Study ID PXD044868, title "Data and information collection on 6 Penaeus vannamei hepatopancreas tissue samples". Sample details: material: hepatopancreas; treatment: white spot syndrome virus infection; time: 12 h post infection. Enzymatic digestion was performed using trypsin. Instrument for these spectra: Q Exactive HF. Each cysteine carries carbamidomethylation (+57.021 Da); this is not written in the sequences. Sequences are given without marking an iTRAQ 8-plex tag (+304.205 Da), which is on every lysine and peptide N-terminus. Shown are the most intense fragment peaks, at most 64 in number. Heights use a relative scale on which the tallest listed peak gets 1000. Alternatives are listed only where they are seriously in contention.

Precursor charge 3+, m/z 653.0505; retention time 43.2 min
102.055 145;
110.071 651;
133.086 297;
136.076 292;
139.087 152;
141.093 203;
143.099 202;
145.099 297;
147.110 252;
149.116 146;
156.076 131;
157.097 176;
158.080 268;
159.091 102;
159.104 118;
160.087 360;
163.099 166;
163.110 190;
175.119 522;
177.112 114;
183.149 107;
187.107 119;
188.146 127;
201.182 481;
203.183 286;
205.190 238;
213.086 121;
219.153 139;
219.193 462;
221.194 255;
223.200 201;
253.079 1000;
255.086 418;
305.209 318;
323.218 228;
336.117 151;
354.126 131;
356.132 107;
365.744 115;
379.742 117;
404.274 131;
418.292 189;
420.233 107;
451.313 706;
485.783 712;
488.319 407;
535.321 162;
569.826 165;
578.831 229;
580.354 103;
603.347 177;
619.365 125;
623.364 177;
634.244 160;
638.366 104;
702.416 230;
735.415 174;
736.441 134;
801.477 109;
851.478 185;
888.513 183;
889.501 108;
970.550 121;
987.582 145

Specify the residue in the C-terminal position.
Arginine, written R.

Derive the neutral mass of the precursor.
1956.130 Da. Working: subtract the proton mass 1.00728 from the m/z, then multiply by 3.

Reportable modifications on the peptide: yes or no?
No, none.

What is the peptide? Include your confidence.
RVPTPDVSVVDLTVR
Assignment confidence: 99%
Runners-up: none in contention

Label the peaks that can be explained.
485.783 is b6++ | 175.119 is y1+ | 488.319 is y4+ | 702.416 is y6+ | 578.831 is b8++ | 888.513 is y8+ | 603.347 is y5+ | 735.415 is b11++ | 569.826 is b8-H2O++ | 535.321 is b7++ | 987.582 is y9+ | 619.365 is b9-H2O++ | 970.550 is b6+ | 379.742 is b4++ | 801.477 is y7+

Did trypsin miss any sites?
The chain stayed uncut after R1, which makes 1.

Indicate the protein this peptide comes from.
Glyceraldehyde-3-phosphate dehydrogenase (C7M84_002269, A0A3R7PW84), residues 361 to 375 (other genes whose proteins hold it: 1).

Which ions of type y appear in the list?
y1, y4, y5, y6, y7, y8 and y9.

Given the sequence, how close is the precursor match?
The calculated m/z equals 653.0510; accordingly, the error equals -0.7 ppm.